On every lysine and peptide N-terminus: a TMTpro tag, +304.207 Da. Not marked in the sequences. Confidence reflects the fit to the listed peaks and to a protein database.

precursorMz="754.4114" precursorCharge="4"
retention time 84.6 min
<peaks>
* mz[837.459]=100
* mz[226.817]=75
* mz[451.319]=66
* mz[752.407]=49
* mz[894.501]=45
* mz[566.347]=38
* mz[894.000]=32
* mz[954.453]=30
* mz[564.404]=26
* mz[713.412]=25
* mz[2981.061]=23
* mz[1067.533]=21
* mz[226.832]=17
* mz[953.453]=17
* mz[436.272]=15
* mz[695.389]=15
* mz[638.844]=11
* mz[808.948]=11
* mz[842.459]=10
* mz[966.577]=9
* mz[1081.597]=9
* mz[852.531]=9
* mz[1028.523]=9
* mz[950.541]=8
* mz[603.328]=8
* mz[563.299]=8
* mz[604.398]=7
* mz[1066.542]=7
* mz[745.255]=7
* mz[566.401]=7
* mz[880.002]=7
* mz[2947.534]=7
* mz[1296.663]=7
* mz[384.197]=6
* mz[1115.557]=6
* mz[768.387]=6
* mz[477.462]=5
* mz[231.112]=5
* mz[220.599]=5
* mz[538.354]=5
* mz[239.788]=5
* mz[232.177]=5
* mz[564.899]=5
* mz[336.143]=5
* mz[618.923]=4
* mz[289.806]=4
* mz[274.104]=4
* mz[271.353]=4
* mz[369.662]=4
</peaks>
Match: NGTTLREEAINLGLLSGEEFDK, 0.99
Elemental formula: C119[13C]14H218N30[15N]4O44
Precursor error: -1.7 ppm
Share of listed intensity explained: 54%
Cleavages seen: 13 of 21
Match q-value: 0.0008
Species: Bdellovibrio bacteriovorus
Fragment ions:
b13(2+)	837.46
y1	451.32
b11(2+)	752.41
b14(2+) iso1	894.50
y2	566.35
b14(2+)	894.00
y3	713.41
b10(2+)	695.39
b9(2+)	638.84
b12(2+)	808.95
y4	842.46
y6	1028.52
b15(2+)	950.54
b8(2+)	603.33
y7	1115.56
internal SGE	274.10

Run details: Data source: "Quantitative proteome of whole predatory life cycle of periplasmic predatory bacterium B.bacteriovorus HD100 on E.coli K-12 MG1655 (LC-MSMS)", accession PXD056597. This one is from Bdellovibrio bacteriovorus HD100. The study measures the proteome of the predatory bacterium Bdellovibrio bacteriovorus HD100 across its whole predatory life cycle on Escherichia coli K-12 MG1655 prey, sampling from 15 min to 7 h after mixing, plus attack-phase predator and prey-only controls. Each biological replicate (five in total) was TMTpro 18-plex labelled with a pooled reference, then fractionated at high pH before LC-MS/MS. Sample details: strain: HD100 and K-12 MG1655; material: cell pellet; genotype: wild type; medium: Ca/HEPES buffer. The digestion used trypsin. The instrument was Orbitrap Fusion Lumos.